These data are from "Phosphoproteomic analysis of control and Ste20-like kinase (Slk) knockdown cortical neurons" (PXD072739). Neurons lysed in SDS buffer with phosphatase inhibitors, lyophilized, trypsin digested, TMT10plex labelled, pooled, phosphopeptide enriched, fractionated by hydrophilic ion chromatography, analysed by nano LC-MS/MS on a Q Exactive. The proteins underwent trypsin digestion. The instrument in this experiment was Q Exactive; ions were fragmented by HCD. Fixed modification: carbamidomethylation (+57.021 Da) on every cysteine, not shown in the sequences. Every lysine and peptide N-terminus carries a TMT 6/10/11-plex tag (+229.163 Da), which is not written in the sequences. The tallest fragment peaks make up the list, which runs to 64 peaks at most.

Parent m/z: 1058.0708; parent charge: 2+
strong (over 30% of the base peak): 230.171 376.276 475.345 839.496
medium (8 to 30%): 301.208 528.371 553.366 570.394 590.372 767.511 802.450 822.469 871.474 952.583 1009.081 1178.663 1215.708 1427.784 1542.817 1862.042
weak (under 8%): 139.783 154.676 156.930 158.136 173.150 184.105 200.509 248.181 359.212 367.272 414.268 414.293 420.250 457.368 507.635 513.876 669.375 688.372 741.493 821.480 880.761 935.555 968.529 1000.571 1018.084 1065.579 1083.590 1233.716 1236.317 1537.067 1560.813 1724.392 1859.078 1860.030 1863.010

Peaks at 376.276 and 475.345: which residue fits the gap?
A residue mass of 99.068, that of valine (V), matches the observed gap of 99.069.

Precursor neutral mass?
By the relation M = (m/z − 1.00728) × 2, M is 2114.127 Da.

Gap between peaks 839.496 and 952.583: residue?
A gap of 113.087 fits leucine or isoleucine (L/I), residue mass 113.084.

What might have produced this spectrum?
{"ALRPGDLPPS[Phospho]PDDVK": "99%"}

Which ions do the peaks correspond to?
230.171,tag ion
301.208,b1
376.276,y1
414.293,b2
475.345,y2
553.366,b3-NH3
570.394,b3
590.372,y3
688.372,y4-NH3
802.450,y5
821.480,b6-H2O
822.469,b6-NH3
839.496,b6
871.474,y6-H3PO4
935.555,b7-NH3
952.583,b7
968.529,y7-H3PO4
1009.081,prec-H3PO4(2+)
1065.579,y8-H3PO4
1178.663,y9-H3PO4
1215.708,b10-H3PO4
1427.784,b12-H3PO4
1542.817,b13-H3PO4